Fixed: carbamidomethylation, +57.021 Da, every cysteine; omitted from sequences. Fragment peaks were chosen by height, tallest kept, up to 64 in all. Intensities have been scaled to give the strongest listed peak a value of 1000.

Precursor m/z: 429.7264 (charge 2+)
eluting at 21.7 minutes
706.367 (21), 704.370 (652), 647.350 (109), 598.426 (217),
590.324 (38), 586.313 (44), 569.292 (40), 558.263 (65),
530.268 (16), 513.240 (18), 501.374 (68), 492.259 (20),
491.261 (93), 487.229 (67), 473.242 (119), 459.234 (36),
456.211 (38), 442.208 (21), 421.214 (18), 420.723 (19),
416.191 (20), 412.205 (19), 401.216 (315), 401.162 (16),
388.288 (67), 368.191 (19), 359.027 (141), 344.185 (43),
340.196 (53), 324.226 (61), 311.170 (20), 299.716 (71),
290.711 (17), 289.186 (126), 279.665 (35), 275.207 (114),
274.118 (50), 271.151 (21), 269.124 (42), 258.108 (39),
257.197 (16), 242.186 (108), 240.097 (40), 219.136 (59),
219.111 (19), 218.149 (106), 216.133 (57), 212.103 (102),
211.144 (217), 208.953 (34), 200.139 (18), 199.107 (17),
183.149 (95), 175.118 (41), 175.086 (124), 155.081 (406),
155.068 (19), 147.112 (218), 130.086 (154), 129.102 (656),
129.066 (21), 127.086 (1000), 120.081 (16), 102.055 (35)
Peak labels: 147.112 y1, 218.149 y2, 289.186 y3, 491.261 y4, 590.324 y5, 647.350 y6, 704.370 y7, 401.216 y8^2, 155.081 b2, 212.103 b3, 269.124 b4, 368.191 b5, 129.102 y1-H2O, 130.086 y1-NH3, 200.139 y2-H2O, 127.086 a2, 340.196 a5, 420.723 p-H2O^2, 421.214 p-NH3^2, 274.118 int(W[Oxidation]A), 311.170 int(PGGV), 416.191 int(GGVW[Oxidation])
Peptide: GPGGVW[Oxidation]AAK
Posterior probability: 90%
Modified residues: oxidation on W6 | Formula: C39H59N11O11 | Error: -1.5 ppm | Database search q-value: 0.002 | Protein match: Serum amyloid A-4 protein (SAA4, P35542) | Location: 66-74 | Protein's organism: Homo sapiens

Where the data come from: Origin (species): Homo sapiens. Sample conditions: material: HDL from plasma; clinical group: hemodialysis, non-diabetic. The sample was digested using trypsin. Note that the instrument was Q Exactive.